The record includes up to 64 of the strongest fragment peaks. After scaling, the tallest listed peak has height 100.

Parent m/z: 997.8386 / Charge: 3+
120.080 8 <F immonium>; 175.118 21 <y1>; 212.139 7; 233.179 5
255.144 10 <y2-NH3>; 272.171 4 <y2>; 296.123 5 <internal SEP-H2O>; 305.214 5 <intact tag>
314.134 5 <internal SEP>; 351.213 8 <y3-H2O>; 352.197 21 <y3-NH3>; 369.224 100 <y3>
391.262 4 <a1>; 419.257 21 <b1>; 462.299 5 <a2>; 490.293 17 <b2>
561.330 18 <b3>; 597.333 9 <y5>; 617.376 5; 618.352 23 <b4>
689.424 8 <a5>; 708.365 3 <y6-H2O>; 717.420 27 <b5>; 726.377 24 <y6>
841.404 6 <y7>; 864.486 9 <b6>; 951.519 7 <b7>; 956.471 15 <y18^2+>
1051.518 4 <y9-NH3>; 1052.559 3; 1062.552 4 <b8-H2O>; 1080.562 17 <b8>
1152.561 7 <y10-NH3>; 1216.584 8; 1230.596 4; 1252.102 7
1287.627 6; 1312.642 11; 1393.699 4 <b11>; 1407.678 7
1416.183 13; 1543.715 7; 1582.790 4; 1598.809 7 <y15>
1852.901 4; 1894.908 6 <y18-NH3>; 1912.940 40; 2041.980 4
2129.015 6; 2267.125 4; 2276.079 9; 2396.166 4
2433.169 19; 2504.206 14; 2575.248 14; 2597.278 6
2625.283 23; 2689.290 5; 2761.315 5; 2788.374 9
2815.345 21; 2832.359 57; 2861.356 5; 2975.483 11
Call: (tmtpro)-NAAGVFSEPSESTGAITARDEVEPPR, 99%
PTMs: a TMTpro tag on the N-terminus
Chemical formula: C121[13C]7H204N34[15N]2O46
Precursor mass error: +1.1 ppm
Explained intensity: 55%
Backbone bonds with an ion: 15 of 25
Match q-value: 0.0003
Protein's organism: Mus musculus
Neutral mass: 2990.494 Da
Order not shown by the fragments: P9-E11, S12-R19, V22-E23

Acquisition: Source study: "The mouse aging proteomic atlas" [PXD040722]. Origin (species): Mus musculus. Sample details: strain: C57BL/6J; genotype: wild type; mixed in run: ages 6, 15, 24 and 30 months. Peptides were produced with trypsin as the protease. The experiment used Orbitrap Fusion Lumos as its mass spectrometer.